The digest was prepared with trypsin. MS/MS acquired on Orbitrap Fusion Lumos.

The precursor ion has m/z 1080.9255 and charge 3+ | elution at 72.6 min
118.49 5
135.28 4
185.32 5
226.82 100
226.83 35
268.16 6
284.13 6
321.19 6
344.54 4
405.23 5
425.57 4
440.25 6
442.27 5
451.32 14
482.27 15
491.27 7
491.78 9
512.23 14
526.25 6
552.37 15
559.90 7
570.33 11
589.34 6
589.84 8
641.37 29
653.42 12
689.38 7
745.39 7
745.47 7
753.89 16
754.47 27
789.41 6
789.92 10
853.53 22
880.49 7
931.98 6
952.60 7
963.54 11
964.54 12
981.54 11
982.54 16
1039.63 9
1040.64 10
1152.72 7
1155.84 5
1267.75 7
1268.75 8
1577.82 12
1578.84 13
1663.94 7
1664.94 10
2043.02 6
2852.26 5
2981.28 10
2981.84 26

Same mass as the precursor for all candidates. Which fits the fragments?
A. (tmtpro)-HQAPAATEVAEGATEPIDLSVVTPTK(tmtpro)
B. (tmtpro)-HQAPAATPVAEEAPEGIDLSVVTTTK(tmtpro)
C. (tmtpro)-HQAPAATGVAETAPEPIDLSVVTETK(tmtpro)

B = (tmtpro)-HQAPAATPVAEEAPEGIDLSVVTTTK(tmtpro). Per candidate, the matched b and y ions number 10 for A, 23 for B and 10 for C.

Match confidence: very strong
Matched peaks:
mz,ion
268.16,int(PVA)
284.13,int(PEG)
321.19,b3++
405.23,b5++
442.27,b1
451.32,y1
482.27,b7-H2O++
491.27,b7++
491.78,b7++ isotope
512.23,int(PEGID)
526.25,int(PVAEE)
552.37,y2
570.33,b2
589.34,b9++
589.84,b9++ isotope
641.37,b3
653.42,y3
689.38,b11++
745.39,b12-NH3++
753.89,b12++
754.47,y4
789.41,b13++
789.92,b13++ isotope
853.53,y5
880.49,b6
952.60,y6
963.54,b7-H2O
964.54,b7-H2O isotope
981.54,b7
1039.63,y7
1152.72,y8
1267.75,y9
1268.75,y9 isotope
1577.82,b13
1663.94,y13
1664.94,y13 isotope